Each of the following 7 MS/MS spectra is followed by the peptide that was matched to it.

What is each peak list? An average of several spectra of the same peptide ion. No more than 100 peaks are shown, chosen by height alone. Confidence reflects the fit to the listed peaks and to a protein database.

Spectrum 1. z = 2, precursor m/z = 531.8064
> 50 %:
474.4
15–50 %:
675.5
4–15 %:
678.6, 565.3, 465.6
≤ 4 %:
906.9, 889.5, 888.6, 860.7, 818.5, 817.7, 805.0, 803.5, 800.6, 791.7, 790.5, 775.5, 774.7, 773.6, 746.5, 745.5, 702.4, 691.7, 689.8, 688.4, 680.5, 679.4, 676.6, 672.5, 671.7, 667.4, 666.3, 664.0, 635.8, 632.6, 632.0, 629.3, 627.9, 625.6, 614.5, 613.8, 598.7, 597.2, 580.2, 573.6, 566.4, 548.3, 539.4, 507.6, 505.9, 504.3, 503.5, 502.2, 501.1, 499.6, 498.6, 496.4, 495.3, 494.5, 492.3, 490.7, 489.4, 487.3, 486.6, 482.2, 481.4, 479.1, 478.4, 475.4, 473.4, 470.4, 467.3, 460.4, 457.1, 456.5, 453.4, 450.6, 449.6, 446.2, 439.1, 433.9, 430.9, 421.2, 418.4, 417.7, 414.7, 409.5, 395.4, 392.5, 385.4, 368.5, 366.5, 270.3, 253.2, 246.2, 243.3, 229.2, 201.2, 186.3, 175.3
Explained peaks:
mz,ion
565.3,y5
678.6,y6 +I
474.4,y8^2 +IR
888.6,b8
566.4,y5+i
679.4,y6+i
889.5,b8+i
Sequence: DIRIVGYAR
Match probability: 99%
Share of listed intensity explained: 53%
Protein match: Glucose-6-phosphate 1-dehydrogenase (zwf1, O00091)
Location: 44-52
Order not shown by the fragments: I2-R3, V5-A8

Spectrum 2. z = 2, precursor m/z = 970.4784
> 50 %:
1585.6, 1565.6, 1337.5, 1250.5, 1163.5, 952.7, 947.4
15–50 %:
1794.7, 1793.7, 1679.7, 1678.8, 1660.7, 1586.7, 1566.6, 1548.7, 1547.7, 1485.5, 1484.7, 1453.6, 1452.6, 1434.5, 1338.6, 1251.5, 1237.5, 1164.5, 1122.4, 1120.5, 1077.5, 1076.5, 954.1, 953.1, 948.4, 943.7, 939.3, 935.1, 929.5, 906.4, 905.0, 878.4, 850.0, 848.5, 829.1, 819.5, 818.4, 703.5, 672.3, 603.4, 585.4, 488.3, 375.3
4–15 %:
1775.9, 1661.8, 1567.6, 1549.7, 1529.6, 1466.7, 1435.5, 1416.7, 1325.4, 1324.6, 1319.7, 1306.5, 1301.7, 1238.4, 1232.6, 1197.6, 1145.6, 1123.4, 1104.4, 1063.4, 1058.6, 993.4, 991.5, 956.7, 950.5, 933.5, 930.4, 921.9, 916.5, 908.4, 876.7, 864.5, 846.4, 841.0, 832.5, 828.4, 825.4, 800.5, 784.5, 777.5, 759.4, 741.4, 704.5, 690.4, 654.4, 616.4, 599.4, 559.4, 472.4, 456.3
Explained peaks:
mz,ion
375.3,y3 +LDK
488.3,y4 +I
616.4,y5 +Q
703.5,y6 +S
818.4,y7 +D
947.4,y8 +E
1076.5,y9 +E
1163.5,y10 +S
1250.5,y11 +S
1337.5,y12 +S
1484.7,y13 +F
1585.6,y14 +T
850.0,y15^2 +I
456.3,b5
603.4,b6 +F
690.4,b7 +S
777.5,b8 +S
864.5,b9 +S
993.4,b10 +E
1122.4,b11 +E
1237.5,b12 +D
1324.6,b13 +S
1452.6,b14 +Q
1565.6,b15 +I
1678.8,b16 +L
1793.7,b17 +D
672.3,b7-H2O
759.4,b8-H2O
846.4,b9-H2O
1104.4,b11-H2O
1306.5,b13-H2O
1434.5,b14-H2O
1547.7,b15-H2O
1660.7,b16-H2O
1775.9,b17-H2O
704.5,y6+i
819.5,y7+i
948.4,y8+i
1077.5,y9+i
1123.4,b11+i
1164.5,y10+i
1238.4,b12+i
1251.5,y11+i
1325.4,b13+i
1338.6,y12+i
1435.5,b14-H2O+i
1453.6,b14+i
1485.5,y13+i
1566.6,b15+i
1586.7,y14+i
1661.8,b16-H2O+i
1679.7,b16+i
1794.7,b17+i
Sequence: GLAITFSSSEEDSQILDK
Match probability: 99%
Share of listed intensity explained: 66%
Protein match: ATP-dependent RNA helicase uap56 (uap56, O13792)
Location: 393-410
Order not shown by the fragments: G1-A3

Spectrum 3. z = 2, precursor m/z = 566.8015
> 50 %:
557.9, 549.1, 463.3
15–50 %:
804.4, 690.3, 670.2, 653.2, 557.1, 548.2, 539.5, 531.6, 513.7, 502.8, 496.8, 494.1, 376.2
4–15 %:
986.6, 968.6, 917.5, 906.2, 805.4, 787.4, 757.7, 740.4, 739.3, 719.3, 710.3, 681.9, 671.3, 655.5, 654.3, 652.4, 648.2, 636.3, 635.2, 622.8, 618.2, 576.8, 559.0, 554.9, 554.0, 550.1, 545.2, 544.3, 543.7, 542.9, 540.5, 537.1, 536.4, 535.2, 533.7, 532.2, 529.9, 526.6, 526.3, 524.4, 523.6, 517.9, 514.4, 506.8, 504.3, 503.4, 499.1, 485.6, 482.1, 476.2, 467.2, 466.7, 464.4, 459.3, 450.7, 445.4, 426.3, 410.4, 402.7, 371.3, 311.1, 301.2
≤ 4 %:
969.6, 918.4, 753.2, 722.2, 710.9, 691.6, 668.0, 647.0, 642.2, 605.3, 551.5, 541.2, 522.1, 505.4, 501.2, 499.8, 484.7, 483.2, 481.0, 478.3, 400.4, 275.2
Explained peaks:
mz,ion
275.2,y2 +QK
376.2,y3 +T
463.3,y4 +S
690.3,y6 +QV
804.4,y7 +N
917.5,y8 +L
502.8,y9^2 +S
670.2,b7
544.3,y5-H2O
311.1,b4-H2O
652.4,b7-H2O
653.2,b7-NH3
740.4,b8-NH3
301.2,a4
557.9,parent-H2O^2
464.4,y4+i
654.3,b7-NH3+i
671.3,b7+i
805.4,y7+i
918.4,y8+i
Sequence: GASLNQVSTQK
Match probability: 99%
Share of listed intensity explained: 38%
Protein match: Uncharacterized NOC2 family protein C1B3.09c (SPAC1B3.09c, O13874)
Location: 91-101
Order not shown by the fragments: G1-A2, Q6-V7, Q10-K11

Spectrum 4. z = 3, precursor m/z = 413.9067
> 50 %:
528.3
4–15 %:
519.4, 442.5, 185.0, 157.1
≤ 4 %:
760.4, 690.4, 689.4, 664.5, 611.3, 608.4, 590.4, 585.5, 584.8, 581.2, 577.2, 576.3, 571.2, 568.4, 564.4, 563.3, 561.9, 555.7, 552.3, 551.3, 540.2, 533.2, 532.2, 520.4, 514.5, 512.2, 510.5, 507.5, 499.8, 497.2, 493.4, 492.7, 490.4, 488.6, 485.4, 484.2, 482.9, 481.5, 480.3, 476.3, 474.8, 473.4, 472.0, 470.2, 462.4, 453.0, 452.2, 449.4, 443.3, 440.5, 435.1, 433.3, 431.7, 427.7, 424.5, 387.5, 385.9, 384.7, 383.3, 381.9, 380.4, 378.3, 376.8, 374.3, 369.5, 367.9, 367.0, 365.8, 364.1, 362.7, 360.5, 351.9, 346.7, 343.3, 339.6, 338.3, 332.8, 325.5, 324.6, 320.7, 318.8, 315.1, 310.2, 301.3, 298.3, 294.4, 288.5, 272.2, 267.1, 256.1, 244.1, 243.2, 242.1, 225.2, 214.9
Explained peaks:
mz,ion
576.3,y5
449.4,y8^2 +HAL
492.7,y9^2 +S
528.3,y10^2 +A
584.8,y11^2 +L
185.0,b2 +AL
519.4,y10-H2O^2
157.1,a2
577.2,y5+i
Sequence: ALASHALTTLNK
Match probability: 99%
Share of listed intensity explained: 68%
Protein match: mRNA export factor elf1 (elf1, O14134)
Location: 317-328
Order not shown by the fragments: H5-L7, T8-K12

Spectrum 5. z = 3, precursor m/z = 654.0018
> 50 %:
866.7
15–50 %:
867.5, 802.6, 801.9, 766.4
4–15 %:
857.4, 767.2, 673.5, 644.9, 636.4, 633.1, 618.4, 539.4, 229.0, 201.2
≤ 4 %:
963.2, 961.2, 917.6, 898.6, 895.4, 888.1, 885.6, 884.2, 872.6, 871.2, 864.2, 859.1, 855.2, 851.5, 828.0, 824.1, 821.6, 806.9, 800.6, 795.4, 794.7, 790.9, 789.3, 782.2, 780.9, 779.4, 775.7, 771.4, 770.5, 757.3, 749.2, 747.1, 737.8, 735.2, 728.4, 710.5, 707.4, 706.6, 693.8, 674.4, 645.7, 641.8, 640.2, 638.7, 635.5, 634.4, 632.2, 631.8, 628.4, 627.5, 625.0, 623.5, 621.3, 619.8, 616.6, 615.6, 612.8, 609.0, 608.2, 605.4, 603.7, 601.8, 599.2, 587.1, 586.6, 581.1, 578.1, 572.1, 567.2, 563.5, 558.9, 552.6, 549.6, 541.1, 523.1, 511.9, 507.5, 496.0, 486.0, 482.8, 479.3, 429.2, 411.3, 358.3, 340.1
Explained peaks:
mz,ion
673.5,y11^2
737.8,y12^2 +E
766.4,y13^2 +G
801.9,y14^2 +A
866.7,y15^2 +E
229.0,b2 +DI
857.4,b8
201.2,a2
Sequence: DIEAGEEILTTYIDLHK
Match probability: 99%
Share of listed intensity explained: 44%
Protein match: Histone-lysine N-methyltransferase set5 (set5, O74467)
Location: 129-145
Order not shown by the fragments: D1-I2, E7-I8, L9-K17

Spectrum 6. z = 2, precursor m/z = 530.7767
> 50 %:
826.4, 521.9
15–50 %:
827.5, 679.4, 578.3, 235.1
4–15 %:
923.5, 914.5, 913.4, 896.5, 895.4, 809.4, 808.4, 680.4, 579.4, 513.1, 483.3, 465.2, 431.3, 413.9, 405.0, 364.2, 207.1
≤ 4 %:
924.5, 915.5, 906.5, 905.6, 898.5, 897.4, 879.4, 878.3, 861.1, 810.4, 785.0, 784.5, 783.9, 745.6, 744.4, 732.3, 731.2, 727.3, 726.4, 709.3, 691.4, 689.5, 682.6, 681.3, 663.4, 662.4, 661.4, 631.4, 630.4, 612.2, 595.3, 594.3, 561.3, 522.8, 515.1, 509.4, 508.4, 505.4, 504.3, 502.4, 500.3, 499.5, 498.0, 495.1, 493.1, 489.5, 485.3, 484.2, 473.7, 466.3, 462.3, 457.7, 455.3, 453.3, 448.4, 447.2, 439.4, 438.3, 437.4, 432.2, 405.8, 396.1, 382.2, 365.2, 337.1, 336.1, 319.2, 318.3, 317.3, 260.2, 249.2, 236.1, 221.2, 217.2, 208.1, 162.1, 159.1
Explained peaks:
mz,ion
317.3,y3 +GLK
431.3,y4 +N
578.3,y5 +F
679.4,y6 +T
826.4,y7 +F
413.9,y7^2
913.4,y8 +S
235.1,b2 +FS
483.3,b4 +FT
808.4,y7-H2O
895.4,y8-H2O
364.2,b3-H2O
465.2,b4-H2O
207.1,a2
521.9,parent-H2O^2
365.2,b3-H2O+i
466.3,b4-H2O+i
484.2,b4+i
579.4,y5+i
680.4,y6+i
827.5,y7+i
Sequence: FSFTFNGLK
Match probability: 99%
Share of listed intensity explained: 76%
Protein match: Glucose-6-phosphate isomerase (pgi1, P78917)
Location: 42-50
Order not shown by the fragments: G7-K9

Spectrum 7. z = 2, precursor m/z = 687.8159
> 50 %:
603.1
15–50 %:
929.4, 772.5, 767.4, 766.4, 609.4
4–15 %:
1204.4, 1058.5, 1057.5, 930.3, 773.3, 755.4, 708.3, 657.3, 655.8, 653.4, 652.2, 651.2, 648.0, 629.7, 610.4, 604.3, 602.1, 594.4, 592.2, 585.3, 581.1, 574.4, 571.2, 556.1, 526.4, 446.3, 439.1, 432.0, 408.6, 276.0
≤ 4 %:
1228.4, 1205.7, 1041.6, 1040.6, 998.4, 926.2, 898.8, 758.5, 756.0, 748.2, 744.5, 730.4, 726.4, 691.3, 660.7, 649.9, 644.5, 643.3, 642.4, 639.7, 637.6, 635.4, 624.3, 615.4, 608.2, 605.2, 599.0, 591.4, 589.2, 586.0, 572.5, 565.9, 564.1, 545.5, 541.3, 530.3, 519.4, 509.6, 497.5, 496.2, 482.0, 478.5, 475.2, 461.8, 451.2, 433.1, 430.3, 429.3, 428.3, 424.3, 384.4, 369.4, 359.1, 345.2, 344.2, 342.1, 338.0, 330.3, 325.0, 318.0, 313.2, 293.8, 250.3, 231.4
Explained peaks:
mz,ion
766.4,y6
929.4,y7 +Y
1057.5,y8 +Q
1204.4,y9 +M[Oxidation]
652.2,y10^2 +V
446.3,b4
609.4,b5 +Y
772.5,b6 +Y
998.4,b8 +PE
585.3,y5-H2O
429.3,b4-NH3
591.4,b5-H2O
592.2,b5-NH3
755.4,b6-NH3
603.1,y5 or y9^2
610.4,b5+i
767.4,y6+i
930.3,y7+i
1058.5,y8+i
Sequence: AVM[Oxidation]QYYPETEK
Match probability: 99%
Share of listed intensity explained: 54%
Protein match: 18S rRNA (guanine-N(7))-methyltransferase bud23 (bud23, Q10162)
Location: 154-164
Order not shown by the fragments: P7-E8, T9-K11

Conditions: Biological source: Schizosaccharomyces pombe. Ion dissociation was performed by CID. MS2 resolution: low (0.5 m/z tolerance).